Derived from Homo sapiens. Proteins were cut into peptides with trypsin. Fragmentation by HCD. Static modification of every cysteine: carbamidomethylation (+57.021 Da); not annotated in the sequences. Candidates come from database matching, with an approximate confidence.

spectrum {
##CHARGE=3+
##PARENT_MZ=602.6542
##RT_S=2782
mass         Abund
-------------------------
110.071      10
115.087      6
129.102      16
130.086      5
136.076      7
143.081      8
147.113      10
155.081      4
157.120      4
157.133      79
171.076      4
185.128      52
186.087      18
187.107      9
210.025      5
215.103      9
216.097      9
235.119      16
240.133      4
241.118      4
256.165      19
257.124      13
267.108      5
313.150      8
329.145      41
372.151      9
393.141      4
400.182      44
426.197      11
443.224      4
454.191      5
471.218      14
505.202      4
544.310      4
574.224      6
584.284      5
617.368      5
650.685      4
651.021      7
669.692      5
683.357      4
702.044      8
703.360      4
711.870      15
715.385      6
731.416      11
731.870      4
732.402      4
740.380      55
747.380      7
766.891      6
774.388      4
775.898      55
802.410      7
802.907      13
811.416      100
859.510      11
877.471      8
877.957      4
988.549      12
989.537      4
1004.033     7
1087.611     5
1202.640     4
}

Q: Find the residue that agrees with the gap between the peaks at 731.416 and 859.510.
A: The step is 128.094; lysine (K) has residue mass 128.095 and matches it.

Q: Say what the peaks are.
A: y(1) +K = 147.113, y(5) = 617.368, y(6) +N = 731.416, y(7) +K = 859.510, y(8) +E = 988.549, y(9) +V = 1087.611, y(9)^2 = 544.310, y(10) +D = 1202.640, y(11)^2 +Y = 683.357, y(12)^2 +G = 711.870, y(13)^2 +G = 740.380, y(14)^2 +A = 775.898, y(15)^2 +A = 811.416, b(2) +AL = 185.128, b(3) +A = 256.165, y(1)-H2O = 129.102, y(1)-NH3 = 130.086, y(12)-NH3^2 = 703.360, y(13)-NH3^2 = 731.870, y(14)-H2O^2 = 766.891, y(15)-H2O^2 = 802.410, y(15)-NH3^2 = 802.907, a(2) = 157.133, AA-CO internal = 115.087, AA internal = 143.081, AGG internal = 186.087, DV-CO internal = 187.107, DV internal = 215.103, AAGG internal = 257.124, GGYD internal = 393.141, imm Y = 136.076

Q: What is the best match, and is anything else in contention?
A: ALAAGGYDVEKNNSRIK, probability 0.99